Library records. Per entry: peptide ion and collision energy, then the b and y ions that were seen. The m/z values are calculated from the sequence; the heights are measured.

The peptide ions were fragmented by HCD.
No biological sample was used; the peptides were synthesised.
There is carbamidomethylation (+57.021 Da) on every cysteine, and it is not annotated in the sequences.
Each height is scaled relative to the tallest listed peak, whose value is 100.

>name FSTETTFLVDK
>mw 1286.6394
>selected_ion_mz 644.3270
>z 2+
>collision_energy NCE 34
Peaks
147.113 ... 31 (y(1))
235.108 ... 37 (b(2))
262.140 ... 66 (y(2))
336.155 ... 2 (b(3))
361.208 ... 62 (y(3))
474.292 ... 54 (y(4))
621.361 ... 48 (y(5))
667.293 ... 5 (b(6))
722.408 ... 44 (y(6))
823.456 ... 100 (y(7))
952.499 ... 45 (y(8))
1053.546 ... 71 (y(9))
1140.578 ... 49 (y(10))

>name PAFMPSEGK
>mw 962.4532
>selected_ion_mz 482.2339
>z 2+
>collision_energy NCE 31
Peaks
147.113 ... 19 (y(1))
169.097 ... 80 (b(2))
204.134 ... 23 (y(2))
259.134 ... 1 (y(5)^2+)
316.166 ... 38 (b(3))
324.655 ... 1 (y(6)^2+)
333.177 ... 11 (y(3))
420.209 ... 17 (y(4))
447.206 ... 8 (b(4))
517.262 ... 100 (y(5))
544.259 ... 1 (b(5))
631.291 ... 1 (b(6))
648.302 ... 30 (y(6))
760.333 ... 3 (b(7))
795.371 ... 48 (y(7))
817.355 ... 1 (b(8))
866.408 ... 42 (y(8))

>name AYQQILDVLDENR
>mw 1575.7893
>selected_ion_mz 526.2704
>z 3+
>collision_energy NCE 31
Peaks
145.085 ... 1 (y(2)^2+)
175.119 ... 53 (y(1))
235.108 ... 17 (b(2))
267.119 ... 8 (y(4)^2+)
289.162 ... 27 (y(2))
363.166 ... 7 (b(3))
373.196 ... 9 (y(6)^2+)
418.204 ... 34 (y(3))
491.225 ... 38 (b(4))
533.231 ... 100 (y(4))
604.309 ... 29 (b(5))
646.315 ... 65 (y(5))
717.393 ... 12 (b(6))
745.384 ... 15 (y(6))
753.383 ... 2 (y(12)^2+)
832.420 ... 15 (b(7))
860.411 ... 24 (y(7))
931.488 ... 3 (b(8))
973.495 ... 2 (y(8))

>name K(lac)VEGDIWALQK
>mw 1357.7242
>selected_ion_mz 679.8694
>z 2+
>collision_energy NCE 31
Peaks
147.113 ... 100 (y(1))
275.171 ... 20 (y(2))
300.192 ... 22 (b(2))
301.145 ... 7 (b(5)^2+)
357.687 ... 2 (b(6)^2+)
388.255 ... 22 (y(3))
429.234 ... 18 (b(3))
437.245 ... 7 (y(7)^2+)
459.293 ... 25 (y(4))
486.245 ... 25 (b(8)^2+)
542.787 ... 6 (b(9)^2+)
579.811 ... 1 (y(10)^2+)
645.372 ... 16 (y(5))
714.367 ... 7 (b(6))
758.456 ... 9 (y(6))
873.483 ... 17 (y(7))
930.504 ... 35 (y(8))
1059.547 ... 52 (y(9))
1212.626 ... 1 (b(10))

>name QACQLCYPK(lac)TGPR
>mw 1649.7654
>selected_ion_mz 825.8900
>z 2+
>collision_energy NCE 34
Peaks
175.119 ... 46 (y(1))
200.103 ... 16 (b(2))
272.172 ... 15 (y(2))
329.193 ... 16 (y(3))
430.241 ... 11 (y(4))
727.410 ... 100 (y(6))
890.473 ... 60 (y(7))

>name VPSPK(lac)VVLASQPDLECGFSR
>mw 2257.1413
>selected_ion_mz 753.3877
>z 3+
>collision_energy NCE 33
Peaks
175.119 ... 41 (y(1))
197.128 ... 8 (b(2))
262.151 ... 13 (y(2))
340.703 ... 10 (b(6)^2+)
390.237 ... 12 (b(7)^2+)
446.779 ... 14 (b(8)^2+)
466.241 ... 17 (y(4))
482.297 ... 5 (b(9)^2+)
525.813 ... 4 (b(10)^2+)
581.329 ... 42 (b(5))
680.398 ... 76 (b(6))
779.466 ... 100 (b(7))
892.550 ... 59 (b(8))
963.587 ... 22 (b(9))
1178.678 ... 5 (b(11))

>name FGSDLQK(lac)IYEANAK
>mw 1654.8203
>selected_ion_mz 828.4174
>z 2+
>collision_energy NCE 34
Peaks
147.113 ... 46 (y(1))
205.097 ... 35 (b(2))
218.150 ... 21 (y(2))
292.129 ... 11 (b(3))
332.193 ... 31 (y(3))
403.230 ... 58 (y(4))
407.156 ... 35 (b(4))
520.240 ... 14 (b(5))
532.273 ... 38 (y(5))
627.306 ... 4 (b(10)^2+)
648.299 ... 9 (b(6))
695.336 ... 100 (y(6))
808.420 ... 69 (y(7))
848.415 ... 11 (b(7))
961.499 ... 5 (b(8))
1008.536 ... 64 (y(8))
1136.595 ... 31 (y(9))
1249.679 ... 10 (y(10))
1364.706 ... 5 (y(11))
1451.738 ... 5 (y(12))
1509.722 ... 4 (b(13))

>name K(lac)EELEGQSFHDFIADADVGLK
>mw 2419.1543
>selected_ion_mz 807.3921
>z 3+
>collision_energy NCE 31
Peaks
147.113 ... 63 (y(1))
159.113 ... 2 (y(3)^2+)
260.197 ... 27 (y(2))
317.218 ... 30 (y(3))
330.166 ... 100 (b(2))
359.193 ... 20 (y(7)^2+)
416.287 ... 66 (y(4))
459.209 ... 89 (b(3))
560.761 ... 5 (b(9)^2+)
572.293 ... 14 (b(4))
602.351 ... 41 (y(6))
650.830 ... 21 (y(12)^2+)
686.804 ... 19 (b(11)^2+)
701.335 ... 31 (b(5))
717.378 ... 10 (y(7))
724.364 ... 6 (y(13)^2+)
760.339 ... 5 (b(12)^2+)
788.415 ... 46 (y(8))
860.420 ... 10 (y(16)^2+)
886.415 ... 5 (b(7))
901.499 ... 14 (y(9))
924.942 ... 41 (y(17)^2+)
981.484 ... 32 (y(18)^2+)
1046.005 ... 8 (y(19)^2+)
1048.567 ... 9 (y(10))
1110.526 ... 7 (y(20)^2+)
1163.594 ... 24 (y(11))
1300.653 ... 2 (y(12))
1719.834 ... 4 (y(16))

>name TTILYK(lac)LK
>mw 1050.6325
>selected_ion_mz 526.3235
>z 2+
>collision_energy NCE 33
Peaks
147.113 ... 6 (y(1))
203.103 ... 40 (b(2))
260.197 ... 13 (y(2))
312.192 ... 1 (y(4)^2+)
316.187 ... 7 (b(3))
368.734 ... 1 (y(5)^2+)
425.276 ... 1 (y(6)^2+)
429.271 ... 1 (b(4))
460.313 ... 31 (y(3))
623.376 ... 82 (y(4))
736.460 ... 100 (y(5))
849.544 ... 70 (y(6))
950.592 ... 7 (y(7))

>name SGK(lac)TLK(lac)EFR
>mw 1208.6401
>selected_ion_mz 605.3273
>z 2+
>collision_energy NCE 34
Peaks
145.061 ... 4 (b(2))
175.119 ... 29 (y(1))
322.187 ... 22 (y(2))
345.177 ... 40 (b(3))
446.225 ... 6 (b(4))
451.230 ... 18 (y(3))
533.301 ... 6 (y(7)^2+)
559.309 ... 1 (b(5))
651.346 ... 41 (y(4))
759.425 ... 2 (b(6))
764.430 ... 48 (y(5))
865.478 ... 100 (y(6))
1065.594 ... 8 (y(7))
1122.615 ... 2 (y(8))

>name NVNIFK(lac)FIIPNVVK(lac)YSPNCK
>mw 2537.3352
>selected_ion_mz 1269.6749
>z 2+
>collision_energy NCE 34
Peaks
147.113 ... 2 (y(1))
214.119 ... 90 (b(2))
328.162 ... 100 (b(3))
441.246 ... 64 (b(4))
588.314 ... 21 (b(5))
788.430 ... 26 (b(6))
935.499 ... 29 (b(7))
1048.583 ... 16 (b(8))

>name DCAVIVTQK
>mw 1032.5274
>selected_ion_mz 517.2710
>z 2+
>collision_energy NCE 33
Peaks
147.113 ... 12 (y(1))
275.171 ... 22 (y(2))
276.065 ... 75 (b(2))
347.102 ... 75 (b(3))
376.219 ... 89 (y(3))
446.170 ... 21 (b(4))
459.758 ... 2 (y(8)^2+)
475.287 ... 58 (y(4))
559.254 ... 3 (b(5))
588.372 ... 88 (y(5))
687.440 ... 79 (y(6))
758.477 ... 100 (y(7))